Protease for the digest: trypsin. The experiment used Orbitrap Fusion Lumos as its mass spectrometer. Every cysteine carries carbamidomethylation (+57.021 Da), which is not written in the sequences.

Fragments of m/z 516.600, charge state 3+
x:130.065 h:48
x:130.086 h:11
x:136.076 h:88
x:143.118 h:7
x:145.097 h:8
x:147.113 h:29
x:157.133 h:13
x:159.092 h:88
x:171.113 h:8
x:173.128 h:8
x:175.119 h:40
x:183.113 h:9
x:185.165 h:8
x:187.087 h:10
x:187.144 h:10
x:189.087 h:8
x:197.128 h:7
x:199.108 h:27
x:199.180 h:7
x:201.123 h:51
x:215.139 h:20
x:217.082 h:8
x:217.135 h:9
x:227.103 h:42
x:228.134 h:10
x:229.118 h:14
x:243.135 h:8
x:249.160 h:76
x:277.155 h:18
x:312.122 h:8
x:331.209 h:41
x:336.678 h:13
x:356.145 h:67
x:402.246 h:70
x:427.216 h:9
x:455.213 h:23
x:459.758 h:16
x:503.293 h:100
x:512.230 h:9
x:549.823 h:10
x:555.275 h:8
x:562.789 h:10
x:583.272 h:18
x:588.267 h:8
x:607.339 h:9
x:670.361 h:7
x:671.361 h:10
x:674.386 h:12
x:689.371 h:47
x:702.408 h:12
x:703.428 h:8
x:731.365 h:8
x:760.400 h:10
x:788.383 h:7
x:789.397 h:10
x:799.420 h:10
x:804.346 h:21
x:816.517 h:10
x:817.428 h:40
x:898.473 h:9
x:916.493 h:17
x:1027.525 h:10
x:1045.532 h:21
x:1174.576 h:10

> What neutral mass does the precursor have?
1546.778 Da [(m/z − 1.00728) × 3].

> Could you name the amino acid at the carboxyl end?
Residue: arginine (R).

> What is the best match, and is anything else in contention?
YLPEEVGAWTAGVR (confidence 0.99)

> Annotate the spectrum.
  175.119 y1
  331.209 y3
  402.246 y4
  503.293 y5
  689.371 y6
  760.400 y7
  817.428 y8
  916.493 y9
  1045.532 y10
  1174.576 y11
  277.155 b2
  731.365 b6
  788.383 b7
  671.361 y6-H2O
  336.678 y6-NH3^2
  799.420 y8-H2O
  1027.525 y10-H2O
  249.160 a2
  199.108 internal PE-CO
  201.123 internal EV-CO
  227.103 internal PE
  228.134 internal VGA
  229.118 internal EV
  356.145 internal PEE
  455.213 internal PEEV
  512.230 internal PEEVG
  583.272 internal PEEVGA
  136.076 immonium Y
  159.092 immonium W